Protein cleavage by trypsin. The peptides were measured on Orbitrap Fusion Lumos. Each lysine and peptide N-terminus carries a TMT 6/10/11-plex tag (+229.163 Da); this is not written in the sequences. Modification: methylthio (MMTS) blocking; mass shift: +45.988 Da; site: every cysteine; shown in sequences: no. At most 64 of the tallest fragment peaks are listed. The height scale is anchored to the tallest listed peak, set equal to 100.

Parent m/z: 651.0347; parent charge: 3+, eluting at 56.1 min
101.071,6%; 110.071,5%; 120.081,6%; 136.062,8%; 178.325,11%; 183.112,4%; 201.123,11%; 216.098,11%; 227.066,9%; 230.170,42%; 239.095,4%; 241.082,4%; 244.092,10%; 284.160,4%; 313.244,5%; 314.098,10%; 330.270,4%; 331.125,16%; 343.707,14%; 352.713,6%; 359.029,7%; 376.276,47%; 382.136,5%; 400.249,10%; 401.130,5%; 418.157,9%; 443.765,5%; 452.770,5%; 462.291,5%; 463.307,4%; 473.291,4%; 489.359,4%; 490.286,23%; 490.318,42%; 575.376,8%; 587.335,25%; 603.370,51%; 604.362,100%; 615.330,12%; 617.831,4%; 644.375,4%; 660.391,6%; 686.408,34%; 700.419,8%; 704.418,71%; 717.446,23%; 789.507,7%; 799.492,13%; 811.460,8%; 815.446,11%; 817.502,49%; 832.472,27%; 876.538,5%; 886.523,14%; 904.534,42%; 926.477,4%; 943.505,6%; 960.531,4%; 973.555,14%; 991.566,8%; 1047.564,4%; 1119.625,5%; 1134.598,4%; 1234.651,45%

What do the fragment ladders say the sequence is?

At charge 3+, a precursor m/z of 651.0347 gives a neutral mass of 1950.082 Da.

The y series is read from the C-terminus and starts from water plus a proton (19.018):
y1 376.276: +357.258 = K(+229.16)
y2 490.318: +114.042 = N
y3 604.362: +114.044 = N
y4 717.446: +113.084 = L/I
y5 832.472: +115.026 = D
y6 960.531: +128.059 = Q
y7 1047.564: +87.033 = S
y8 1134.598: +87.034 = S
From the last y ion up to MH+: 816.49 = a gap that this step does not resolve

The b ladder begins at 1.007 (a proton) and is read from the N-terminus:
b2 490.286: +489.279 = a gap (could be L/I + M(+15.99), or P + Y, after taking off the terminal +229.16, in either order)
b3 603.370: +113.084 = L/I
b4 704.418: +101.048 = T
b5 817.502: +113.084 = L/I
b6 904.534: +87.032 = S
b7 991.566: +87.032 = S
b8 1119.625: +128.059 = Q
b9 1234.651: +115.026 = D

These singly charged ions give only part of the sequence: <gap 489.279>LTLSSQDLNNK. Read L as L or I.

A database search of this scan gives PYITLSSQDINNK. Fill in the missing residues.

- [+229.1629]-PY: calculated 489.279, observed 489.279
Peptide mass: 1950.083 Da (calculated).

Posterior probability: 99%
Ion assignments: 376.276 y1+; 490.318 y2+; 604.362 y3+; 717.446 y4+; 832.472 y5+; 960.531 y6+; 1047.564 y7+; 1134.598 y8+; 490.286 b2+; 603.370 b3+; 704.418 b4+; 817.502 b5+; 904.534 b6+; 991.566 b7+; 1119.625 b8+; 1234.651 b9+; 473.291 y2-NH3+; 587.335 y3-NH3+; 700.419 y4-NH3+; 815.446 y5-NH3+; 943.505 y6-NH3+; 686.408 b4-H2O+; 799.492 b5-H2O+; 886.523 b6-H2O+; 973.555 b7-H2O+; 462.291 a2+; 575.376 a3+; 789.507 a5+; 876.538 a6+; 183.112 int. LS-H2O; 201.123 int. LS; 216.098 int. SQ; 244.092 int. QD; 331.125 int. SQD; 418.157 int. SSQD; 101.071 imm. Q; 230.170 cleaved tag